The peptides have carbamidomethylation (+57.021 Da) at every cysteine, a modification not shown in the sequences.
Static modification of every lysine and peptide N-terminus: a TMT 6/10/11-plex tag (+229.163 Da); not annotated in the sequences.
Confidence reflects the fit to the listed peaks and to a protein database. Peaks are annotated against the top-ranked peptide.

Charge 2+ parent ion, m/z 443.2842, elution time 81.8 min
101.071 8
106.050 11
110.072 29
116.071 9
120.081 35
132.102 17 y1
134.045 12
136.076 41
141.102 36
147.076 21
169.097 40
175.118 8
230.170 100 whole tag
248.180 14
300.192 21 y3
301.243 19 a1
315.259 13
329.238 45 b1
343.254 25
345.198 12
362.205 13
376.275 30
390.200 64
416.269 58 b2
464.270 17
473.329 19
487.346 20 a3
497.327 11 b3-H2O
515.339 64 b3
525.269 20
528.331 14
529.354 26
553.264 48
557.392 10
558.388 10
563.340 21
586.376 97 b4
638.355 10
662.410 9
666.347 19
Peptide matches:
1) VSVAPAL	probable
Modified residues: only the fixed ones
Theoretical neutral mass: 884.5534 Da
Precursor mass error: +0.5 ppm
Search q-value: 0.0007
From protein: Jacalin-type lectin domain-containing protein (A0A3Q2I8J7)
Protein positions: 89-95
Protein's organism: Equus caballus
Precursor neutral mass: 884.554 Da
Cleavage: one end was not made by the enzyme

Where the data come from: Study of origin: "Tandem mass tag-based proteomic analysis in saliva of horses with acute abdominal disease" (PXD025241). Organism: Equus caballus. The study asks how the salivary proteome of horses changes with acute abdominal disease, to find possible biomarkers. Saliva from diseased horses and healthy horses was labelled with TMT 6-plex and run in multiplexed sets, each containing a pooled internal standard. Sample conditions: material: saliva; mixed conditions: acute abdominal disease and healthy horses with pooled internal standard. Digestion of the proteins employed trypsin. The instrument used was Q Exactive Plus.